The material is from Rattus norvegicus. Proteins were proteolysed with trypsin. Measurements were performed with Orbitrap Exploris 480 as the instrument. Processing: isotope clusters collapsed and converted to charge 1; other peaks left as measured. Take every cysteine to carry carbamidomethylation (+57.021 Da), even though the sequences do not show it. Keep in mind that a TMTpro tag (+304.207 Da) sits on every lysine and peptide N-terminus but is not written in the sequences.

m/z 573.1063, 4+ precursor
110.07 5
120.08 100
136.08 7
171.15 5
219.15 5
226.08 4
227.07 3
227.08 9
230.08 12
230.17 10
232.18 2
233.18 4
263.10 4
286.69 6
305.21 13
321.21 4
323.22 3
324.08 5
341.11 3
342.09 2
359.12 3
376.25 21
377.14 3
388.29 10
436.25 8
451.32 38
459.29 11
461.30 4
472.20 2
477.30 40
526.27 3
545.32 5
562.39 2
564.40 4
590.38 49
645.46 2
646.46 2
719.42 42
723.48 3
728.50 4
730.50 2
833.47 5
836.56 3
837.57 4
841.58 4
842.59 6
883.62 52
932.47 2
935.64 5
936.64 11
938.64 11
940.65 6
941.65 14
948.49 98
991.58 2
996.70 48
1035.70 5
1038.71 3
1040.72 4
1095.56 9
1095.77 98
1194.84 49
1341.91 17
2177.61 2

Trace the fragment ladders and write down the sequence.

The precursor, m/z 573.1063 with charge state 4+, has neutral mass 2288.396 Da.

y ions, from the C-terminus, starting at water plus a proton (19.018):
y1 451.32: +432.30 = K(+304.21)
y2 883.62: +432.30 = K(+304.21)
y3 996.70: +113.08 = L/I
y4 1095.77: +99.07 = V
y5 1194.84: +99.07 = V
y6 1341.91: +147.07 = F
Remaining mass between the last y ion and MH+: 947.49 = an unread stretch

b series, read from the N-terminus, beginning at a proton (1.007):
b1 376.25: +375.24 = A with the terminal +304.21
b2 477.30: +101.05 = T
b3 590.38: +113.08 = L/I
b4 719.42: +129.04 = E
b5 833.47: +114.05 = N
b6 948.49: +115.02 = D
b7 1095.56: +147.07 = F

Sequence matched: ATLENDFVVLKK (theoretical mass 2288.393 Da). The steps do not tell L from I, so the letters chosen there are not shown by the ladders.

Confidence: near certain
Interpreted peaks: 120.08 (immonium F); 230.08 (internal ND); 263.10 (internal DF); 305.21 (intact tag); 341.11 (internal END-H2O); 359.12 (internal END); 376.25 (b1); 377.14 (internal NDF); 451.32 (y1); 459.29 (b2-H2O); 472.20 (internal LEND); 477.30 (b2); 562.39 (a3); 590.38 (b3); 645.46 (internal VLK); 719.42 (b4); 833.47 (b5); 883.62 (y2); 948.49 (b6); 996.70 (y3); 1095.56 (b7); 1095.77 (y4); 1194.84 (y5); 1341.91 (y6)